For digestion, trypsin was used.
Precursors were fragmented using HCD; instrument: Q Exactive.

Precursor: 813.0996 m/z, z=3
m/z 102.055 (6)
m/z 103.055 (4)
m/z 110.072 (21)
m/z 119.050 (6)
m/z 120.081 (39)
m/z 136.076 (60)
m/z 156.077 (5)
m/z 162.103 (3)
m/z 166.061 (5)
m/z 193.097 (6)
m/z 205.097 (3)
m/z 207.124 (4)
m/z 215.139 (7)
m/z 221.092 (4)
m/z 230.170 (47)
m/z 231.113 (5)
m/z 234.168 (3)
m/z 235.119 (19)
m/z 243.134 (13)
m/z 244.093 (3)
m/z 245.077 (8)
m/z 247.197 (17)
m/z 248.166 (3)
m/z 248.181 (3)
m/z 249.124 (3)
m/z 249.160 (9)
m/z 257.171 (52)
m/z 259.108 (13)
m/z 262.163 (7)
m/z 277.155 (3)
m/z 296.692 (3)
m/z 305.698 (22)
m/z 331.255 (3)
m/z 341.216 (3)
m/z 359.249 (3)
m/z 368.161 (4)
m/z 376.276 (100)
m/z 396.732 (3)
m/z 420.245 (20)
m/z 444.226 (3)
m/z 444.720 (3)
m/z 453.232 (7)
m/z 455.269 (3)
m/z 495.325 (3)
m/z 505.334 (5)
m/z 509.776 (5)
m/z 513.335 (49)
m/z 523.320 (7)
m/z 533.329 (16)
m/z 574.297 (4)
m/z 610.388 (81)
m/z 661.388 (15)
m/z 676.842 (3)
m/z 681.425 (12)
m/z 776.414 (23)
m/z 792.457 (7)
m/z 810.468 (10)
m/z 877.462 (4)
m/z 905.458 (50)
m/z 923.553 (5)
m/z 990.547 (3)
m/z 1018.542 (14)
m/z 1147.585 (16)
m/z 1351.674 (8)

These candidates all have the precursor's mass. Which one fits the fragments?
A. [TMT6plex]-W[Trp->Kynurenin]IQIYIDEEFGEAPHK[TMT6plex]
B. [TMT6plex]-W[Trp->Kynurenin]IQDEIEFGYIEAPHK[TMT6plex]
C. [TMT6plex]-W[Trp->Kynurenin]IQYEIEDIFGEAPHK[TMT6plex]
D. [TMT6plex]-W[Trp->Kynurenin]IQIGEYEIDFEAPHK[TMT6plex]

Chosen: B ([TMT6plex]-W[Trp->Kynurenin]IQDEIEFGYIEAPHK[TMT6plex]).

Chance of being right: 0.90
Peak assignments:
m/z 376.276: y1
m/z 610.388: y3
m/z 136.076: Imm-Y
m/z 257.171: y2 2+
m/z 905.458: b5
m/z 513.335: y2
m/z 230.170: cleaved tag
m/z 120.081: Imm-F
m/z 776.414: b4
m/z 305.698: y3 2+
m/z 110.072: Imm-H
m/z 420.245: b1
m/z 235.119: internal PH
m/z 533.329: b2
m/z 1147.585: b7
m/z 661.388: b3
m/z 1018.542: b6
m/z 243.134: internal EI
m/z 681.425: y4
m/z 810.468: y5
m/z 249.160: internal YI-CO
m/z 245.077: internal DE
m/z 1351.674: b9
m/z 792.457: y5-H2O
m/z 215.139: internal EI-CO
m/z 102.055: Imm-E
m/z 193.097: internal GY-CO
m/z 923.553: y6
m/z 505.334: a2
m/z 207.124: internal PH-CO
m/z 877.462: a5
m/z 221.092: internal GY
m/z 368.161: internal FGY
m/z 396.732: y5-H2O 2+
m/z 205.097: internal FG
m/z 495.325: y2-H2O
m/z 990.547: a6
m/z 359.249: y1-NH3
m/z 244.093: internal QD
m/z 277.155: internal YI
m/z 341.216: y4 2+